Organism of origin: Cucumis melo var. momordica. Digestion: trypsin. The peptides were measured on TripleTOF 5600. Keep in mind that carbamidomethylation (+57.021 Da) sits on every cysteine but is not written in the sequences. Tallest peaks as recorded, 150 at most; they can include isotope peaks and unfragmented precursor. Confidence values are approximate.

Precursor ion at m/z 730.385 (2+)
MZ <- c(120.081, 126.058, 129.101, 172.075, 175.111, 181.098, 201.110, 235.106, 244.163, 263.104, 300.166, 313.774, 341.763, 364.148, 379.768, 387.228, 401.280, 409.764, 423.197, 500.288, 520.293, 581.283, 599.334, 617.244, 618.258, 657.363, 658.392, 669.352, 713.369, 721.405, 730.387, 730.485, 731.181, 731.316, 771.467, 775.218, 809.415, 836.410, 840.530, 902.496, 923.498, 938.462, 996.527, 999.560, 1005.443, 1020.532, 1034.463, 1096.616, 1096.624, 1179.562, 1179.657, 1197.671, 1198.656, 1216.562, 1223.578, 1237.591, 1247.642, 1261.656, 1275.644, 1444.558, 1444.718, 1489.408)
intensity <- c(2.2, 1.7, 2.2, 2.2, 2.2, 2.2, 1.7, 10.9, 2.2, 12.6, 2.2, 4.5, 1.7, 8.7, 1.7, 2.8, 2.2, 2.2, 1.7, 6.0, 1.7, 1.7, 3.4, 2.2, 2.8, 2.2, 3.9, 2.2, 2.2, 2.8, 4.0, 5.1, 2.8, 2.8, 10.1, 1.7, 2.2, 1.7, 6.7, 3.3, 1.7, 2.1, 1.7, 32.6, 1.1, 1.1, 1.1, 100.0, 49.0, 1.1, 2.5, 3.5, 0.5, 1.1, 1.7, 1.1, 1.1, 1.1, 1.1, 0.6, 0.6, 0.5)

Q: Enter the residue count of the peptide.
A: 12 residues long.

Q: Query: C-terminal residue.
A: That is arginine (R).

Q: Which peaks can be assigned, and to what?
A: {"401.28": "y3 +LLR", "658.39": "y5 +QE", "771.47": "y6 +L", "902.50": "y7 +M", "999.56": "y8 +P", "500.29": "y8++", "1096.62": "y9 +P", "1197.67": "y10 +T", "599.33": "y10++", "263.10": "b2 +DF", "364.15": "b3 +T", "1179.66": "y10-H2O", "235.11": "a2", "730.39": "precursor++", "120.08": "F immonium"}

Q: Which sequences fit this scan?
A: DFTPPMLQELLR [near certain]

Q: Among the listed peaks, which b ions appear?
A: b2 and b3.

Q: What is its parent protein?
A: Lipoxygenase (E6C27_scaffold385G00600, A0A5A7U185), residues 346 to 357 (other genes whose proteins hold it: 3).